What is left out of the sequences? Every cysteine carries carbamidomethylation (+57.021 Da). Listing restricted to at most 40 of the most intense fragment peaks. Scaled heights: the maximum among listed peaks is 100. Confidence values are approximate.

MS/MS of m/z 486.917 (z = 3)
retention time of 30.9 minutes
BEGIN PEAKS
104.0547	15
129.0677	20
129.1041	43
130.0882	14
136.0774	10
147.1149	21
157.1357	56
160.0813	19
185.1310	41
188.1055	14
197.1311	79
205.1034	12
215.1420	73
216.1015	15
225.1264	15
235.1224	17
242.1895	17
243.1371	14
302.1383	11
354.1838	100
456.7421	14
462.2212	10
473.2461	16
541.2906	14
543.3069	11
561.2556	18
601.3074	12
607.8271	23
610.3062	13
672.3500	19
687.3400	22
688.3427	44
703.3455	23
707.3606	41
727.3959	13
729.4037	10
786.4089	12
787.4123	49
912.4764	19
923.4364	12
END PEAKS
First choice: ISTFSTNANTTSSK - 55%; else DLISDKDYTFNK - 5%; else something unlisted - 40%
The evidence is split between these peptides.
Precursor neutral mass: 1457.729 Da
Peak identities for the first candidate: 130.0882 is y(1)-NH3 | 147.1149 is y(1) | 462.2212 is y(9)^2 | 923.4364 is y(9)

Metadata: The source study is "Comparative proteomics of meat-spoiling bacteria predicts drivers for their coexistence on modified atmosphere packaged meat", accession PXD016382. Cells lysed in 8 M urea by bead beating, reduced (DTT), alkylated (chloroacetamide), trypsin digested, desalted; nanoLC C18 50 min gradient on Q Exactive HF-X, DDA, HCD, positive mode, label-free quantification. Sample conditions: material: bacterial cells; medium: meat simulation medium; time: exponential growth phase. Proteins were subjected to digestion with trypsin. Instrument and fragmentation method: Q Exactive HF-X, HCD.